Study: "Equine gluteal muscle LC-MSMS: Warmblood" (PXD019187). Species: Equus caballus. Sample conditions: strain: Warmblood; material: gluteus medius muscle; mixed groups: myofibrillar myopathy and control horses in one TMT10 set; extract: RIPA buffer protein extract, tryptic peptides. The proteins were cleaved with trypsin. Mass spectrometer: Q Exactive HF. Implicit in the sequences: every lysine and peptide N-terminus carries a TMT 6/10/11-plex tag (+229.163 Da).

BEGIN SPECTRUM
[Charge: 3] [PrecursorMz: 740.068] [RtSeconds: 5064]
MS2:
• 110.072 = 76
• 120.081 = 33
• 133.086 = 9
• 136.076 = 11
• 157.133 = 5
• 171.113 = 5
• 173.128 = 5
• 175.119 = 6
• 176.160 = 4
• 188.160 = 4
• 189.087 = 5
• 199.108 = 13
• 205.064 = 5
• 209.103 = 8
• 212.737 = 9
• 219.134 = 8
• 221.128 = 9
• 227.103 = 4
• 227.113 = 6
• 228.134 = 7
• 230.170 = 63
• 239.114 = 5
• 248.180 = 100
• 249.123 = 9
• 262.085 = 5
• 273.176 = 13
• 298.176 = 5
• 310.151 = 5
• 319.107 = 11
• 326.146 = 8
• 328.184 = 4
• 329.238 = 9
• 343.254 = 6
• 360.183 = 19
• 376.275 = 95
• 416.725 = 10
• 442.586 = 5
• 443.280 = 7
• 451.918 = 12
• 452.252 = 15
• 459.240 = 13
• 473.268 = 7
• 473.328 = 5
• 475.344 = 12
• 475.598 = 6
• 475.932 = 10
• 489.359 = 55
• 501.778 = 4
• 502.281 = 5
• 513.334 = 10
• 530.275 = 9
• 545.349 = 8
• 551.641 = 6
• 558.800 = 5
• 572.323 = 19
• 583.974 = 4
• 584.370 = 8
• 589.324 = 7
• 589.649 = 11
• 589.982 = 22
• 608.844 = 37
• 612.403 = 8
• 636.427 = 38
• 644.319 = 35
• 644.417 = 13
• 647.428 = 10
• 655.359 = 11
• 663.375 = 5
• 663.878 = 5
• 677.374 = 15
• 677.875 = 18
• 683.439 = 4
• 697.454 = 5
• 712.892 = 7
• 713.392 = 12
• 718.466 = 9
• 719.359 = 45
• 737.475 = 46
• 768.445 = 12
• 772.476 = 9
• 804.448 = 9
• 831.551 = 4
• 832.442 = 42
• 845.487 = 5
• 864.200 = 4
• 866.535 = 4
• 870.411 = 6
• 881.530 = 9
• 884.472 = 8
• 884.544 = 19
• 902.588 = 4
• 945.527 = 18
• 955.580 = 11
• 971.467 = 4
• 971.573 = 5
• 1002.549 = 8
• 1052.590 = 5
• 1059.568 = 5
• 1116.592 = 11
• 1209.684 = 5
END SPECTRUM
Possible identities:
* VNEM(ox)IIGGGMAYTFLK (99%)
Elemental formula: C95[13C]8H166N20[15N]2O27S2; Share of listed intensity explained: 40%; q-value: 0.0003; Protein match: Phosphoglycerate kinase 2 (PGK2, Q8MIF7); Residues: 231-246; Protein's organism: Equus caballus
Assignments:
120.081 → imm(F)
136.076 → imm(Y)
228.134 → int(IGG)
230.170 → intact tag
329.238 → b1+
376.275 → y1+
443.280 → b2+
489.359 → y2+
572.323 → b3+
636.427 → y3+
655.359 → b4-CH4SO+
719.359 → b4+
737.475 → y4+
768.445 → b5-CH4SO+
804.448 → a5+
832.442 → b5+
881.530 → b6-CH4SO+
945.527 → b6+
971.573 → y6+
1002.549 → b7+
1052.590 → b9-CH4SO+
1059.568 → b8+
1116.592 → b9+